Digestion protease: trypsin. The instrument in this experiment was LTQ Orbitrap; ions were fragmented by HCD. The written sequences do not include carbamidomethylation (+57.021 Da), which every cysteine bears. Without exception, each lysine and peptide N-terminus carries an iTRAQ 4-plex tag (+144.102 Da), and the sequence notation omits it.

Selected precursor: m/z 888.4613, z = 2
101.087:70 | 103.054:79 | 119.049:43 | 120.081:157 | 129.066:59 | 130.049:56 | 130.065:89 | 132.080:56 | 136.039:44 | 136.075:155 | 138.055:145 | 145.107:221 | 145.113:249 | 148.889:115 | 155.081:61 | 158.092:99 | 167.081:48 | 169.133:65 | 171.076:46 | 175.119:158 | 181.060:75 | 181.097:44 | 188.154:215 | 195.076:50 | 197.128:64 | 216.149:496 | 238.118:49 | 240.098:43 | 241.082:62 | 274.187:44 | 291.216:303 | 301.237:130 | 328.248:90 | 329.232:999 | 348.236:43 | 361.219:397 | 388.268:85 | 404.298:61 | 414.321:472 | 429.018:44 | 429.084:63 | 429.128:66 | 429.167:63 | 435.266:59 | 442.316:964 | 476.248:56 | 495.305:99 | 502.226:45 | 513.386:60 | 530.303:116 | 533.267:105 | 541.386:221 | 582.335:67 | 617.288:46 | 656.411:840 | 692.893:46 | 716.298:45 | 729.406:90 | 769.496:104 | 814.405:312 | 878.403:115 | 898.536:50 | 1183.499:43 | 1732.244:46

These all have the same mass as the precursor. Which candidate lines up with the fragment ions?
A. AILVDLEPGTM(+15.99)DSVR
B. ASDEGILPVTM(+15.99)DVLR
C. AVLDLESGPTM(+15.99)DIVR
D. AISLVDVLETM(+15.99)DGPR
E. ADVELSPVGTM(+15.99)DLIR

Which one? A, AILVDLEPGTM(+15.99)DSVR. Matches among the b and y ions: 12 for A, 3 for B, 4 for C, 3 for D and 2 for E.

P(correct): 98%
Assignments:
155.08: internal PG
158.09: y1-17
175.12: y1
188.15: a1
216.15: b1
274.19: y2
301.24: a2
329.23: b2
361.22: y3
414.32: a3
442.32: b3
476.25: y4
513.39: a4
541.39: b4
656.41: b5
769.50: b6
814.41: y8-64
878.40: y8
898.54: b7